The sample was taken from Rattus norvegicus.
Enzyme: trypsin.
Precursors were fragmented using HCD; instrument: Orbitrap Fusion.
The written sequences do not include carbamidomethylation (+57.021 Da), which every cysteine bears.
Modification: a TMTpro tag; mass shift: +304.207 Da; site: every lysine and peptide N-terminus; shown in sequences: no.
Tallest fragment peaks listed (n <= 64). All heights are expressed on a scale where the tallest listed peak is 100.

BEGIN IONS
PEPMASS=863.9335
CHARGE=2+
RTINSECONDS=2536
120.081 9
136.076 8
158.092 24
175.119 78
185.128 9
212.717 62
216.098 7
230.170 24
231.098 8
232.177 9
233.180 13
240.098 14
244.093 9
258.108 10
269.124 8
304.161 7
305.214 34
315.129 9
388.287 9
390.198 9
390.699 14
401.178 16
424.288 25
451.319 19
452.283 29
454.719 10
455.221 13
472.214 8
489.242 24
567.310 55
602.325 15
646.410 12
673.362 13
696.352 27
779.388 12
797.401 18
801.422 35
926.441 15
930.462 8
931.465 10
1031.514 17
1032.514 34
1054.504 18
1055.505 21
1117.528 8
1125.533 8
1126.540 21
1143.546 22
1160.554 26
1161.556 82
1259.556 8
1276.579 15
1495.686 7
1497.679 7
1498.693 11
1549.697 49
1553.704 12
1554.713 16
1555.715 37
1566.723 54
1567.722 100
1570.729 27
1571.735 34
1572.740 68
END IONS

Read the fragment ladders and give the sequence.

The precursor appears at m/z 863.9335 with charge 2+; its neutral mass is 1725.852 Da.

For the y series, read from the C-terminus and start from water plus a proton (19.018):
y1 175.119: +156.101 = R
y2 304.161: +129.042 = E
y4 489.242: +185.081 = possibly A + N, or G + Q
y5 602.325: +113.083 = L/I
y6 673.362: +71.037 = A
y7 801.422: +128.060 = Q
y8 930.462: +129.040 = E
y9 1031.514: +101.052 = T
y10 1160.554: +129.040 = E
Subtract the last y ion from the whole peptide (MH+): 566.31 = possibly D + F, or M + M, after taking off the terminal +304.21

b series, read from the N-terminus, starting from a proton (1.007):
b1 452.283: +451.276 = F with the terminal +304.21
b2 567.310: +115.027 = D
b3 696.352: +129.042 = E
b4 797.401: +101.049 = T
b5 926.441: +129.040 = E
b6 1054.504: +128.063 = Q
b7 1125.533: +71.029 = A

These singly charged ions give only part of the sequence: FDETEQAL<gap 185.081>ER. L stands for leucine or isoleucine, which have the same mass.

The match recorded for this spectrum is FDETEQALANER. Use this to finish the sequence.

The gap of 185.081 is AN, calculated 185.080.
Its calculated mass is 1725.849 Da, and the precursor gives 1725.852.

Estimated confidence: 99%
Labelled peaks: y1 (175.119), y2 (304.161), y4 (489.242), y5 (602.325), y6 (673.362), y7 (801.422), y8 (930.462), y9 (1031.514), y10 (1160.554), b1 (452.283), b2 (567.310), b3 (696.352), b4 (797.401), b5 (926.441), b6 (1054.504), b7 (1125.533), y1-NH3 (158.092), y3-NH3 (401.178), y4-NH3 (472.214), b4-H2O (779.388), a1 (424.288), int. ANE (315.129), immonium F (120.081), cleaved tag (305.214), b6 isotope (1055.505)